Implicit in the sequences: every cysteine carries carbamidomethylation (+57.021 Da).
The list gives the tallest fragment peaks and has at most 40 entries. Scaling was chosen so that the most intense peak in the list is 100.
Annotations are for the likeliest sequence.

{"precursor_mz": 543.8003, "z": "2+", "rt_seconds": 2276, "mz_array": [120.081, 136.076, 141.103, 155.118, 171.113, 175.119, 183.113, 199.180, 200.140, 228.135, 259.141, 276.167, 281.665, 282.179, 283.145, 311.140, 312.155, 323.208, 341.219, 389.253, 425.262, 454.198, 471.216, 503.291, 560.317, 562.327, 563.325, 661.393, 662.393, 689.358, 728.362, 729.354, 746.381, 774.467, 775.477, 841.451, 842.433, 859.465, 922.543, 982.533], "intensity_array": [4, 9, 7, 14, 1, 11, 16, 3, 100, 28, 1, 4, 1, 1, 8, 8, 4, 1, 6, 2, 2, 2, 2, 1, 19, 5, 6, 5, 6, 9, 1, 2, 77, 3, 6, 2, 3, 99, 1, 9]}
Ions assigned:
175.12 y1
276.17 y2
389.25 y3
503.29 y4
560.32 y5
689.36 y6
746.38 y7
859.47 y8
228.14 b2
341.22 b3
259.14 y2-NH3
729.35 y7-NH3
841.45 y8-H2O
842.43 y8-NH3
323.21 b3-H2O
200.14 a2
171.11 internal LG
Potential peptides:
* NILGEGNITR (confidence 99%)
Modifications: none
Calculated mass: 1085.5829 Da
Matched intensity: 75%
Bond coverage: 8 of 9
Protein match: site-specific DNA-methyltransferase (adenine-specific) (hsdM, Q578W4)
Protein's organism: Brucella abortus
Precursor neutral mass: 1085.586 Da

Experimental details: The origin of the sample is Brucella abortus. Experimental condition: strain: 104-M; material: cells. Protein digestion was performed with trypsin. Source instrument: Q Exactive.